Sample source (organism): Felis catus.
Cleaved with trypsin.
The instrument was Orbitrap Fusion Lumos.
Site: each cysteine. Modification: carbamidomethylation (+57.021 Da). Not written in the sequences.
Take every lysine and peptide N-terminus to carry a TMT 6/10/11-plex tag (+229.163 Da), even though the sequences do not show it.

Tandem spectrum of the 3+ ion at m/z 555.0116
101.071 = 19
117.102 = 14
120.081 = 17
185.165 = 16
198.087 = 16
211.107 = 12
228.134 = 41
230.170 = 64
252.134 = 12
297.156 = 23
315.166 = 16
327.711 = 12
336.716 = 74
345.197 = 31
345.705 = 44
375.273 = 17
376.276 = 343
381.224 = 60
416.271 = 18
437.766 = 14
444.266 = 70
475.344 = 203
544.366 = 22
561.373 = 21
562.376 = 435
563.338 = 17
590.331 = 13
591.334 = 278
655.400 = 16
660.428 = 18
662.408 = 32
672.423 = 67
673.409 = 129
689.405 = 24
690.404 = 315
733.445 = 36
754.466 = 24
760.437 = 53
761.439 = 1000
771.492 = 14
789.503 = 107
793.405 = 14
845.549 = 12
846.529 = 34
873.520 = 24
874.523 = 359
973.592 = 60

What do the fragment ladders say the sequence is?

The uncharged mass of the precursor at m/z 555.0116 (3+) is 1662.013 Da.

y series (read from the C-terminus; start 19.018, water plus a proton):
y1 376.276: +357.258 = K(+229.16)
y2 475.344: +99.068 = V
y3 562.376: +87.032 = S
y5 789.503: +227.127 = tentatively A + R, or L/I + N, or Q + V, order unknown
Between the last y ion and the whole peptide (MH+): 873.52 = a gap, not read here

We read the b series from the N-terminus, starting from a proton (1.007):
b1 345.197: +344.190 = D with the terminal +229.16
b2 444.266: +99.069 = V
b3 591.334: +147.068 = F
b4 690.404: +99.070 = V
b5 761.439: +71.035 = A
b6 874.523: +113.084 = L/I
b7 973.592: +99.069 = V

Between the cleavages of b 973.592 and y 562.376, by the precursor mass: 128.06 = Q

The assignment is DVFVAIVQSVK, and calculation gives its mass as 1662.012 Da. The mass differences alone cannot distinguish L from I.

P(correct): 99%
Fragment assignments: 376.276 = y1, 475.344 = y2, 562.376 = y3, 789.503 = y5, 345.197 = b1, 444.266 = b2, 591.334 = b3, 690.404 = b4, 761.439 = b5, 874.523 = b6, 973.592 = b7, 544.366 = y3-H2O, 672.423 = y4-H2O, 673.409 = y4-NH3, 336.716 = y4-H2O++, 771.492 = y5-H2O, 416.271 = a2, 563.338 = a3, 662.408 = a4, 733.445 = a5, 846.529 = a6, 228.134 = internal-VQ, 297.156 = internal-VQS-H2O, 315.166 = internal-VQS, 101.071 = imm. Q, 120.081 = imm. F, 230.170 = whole tag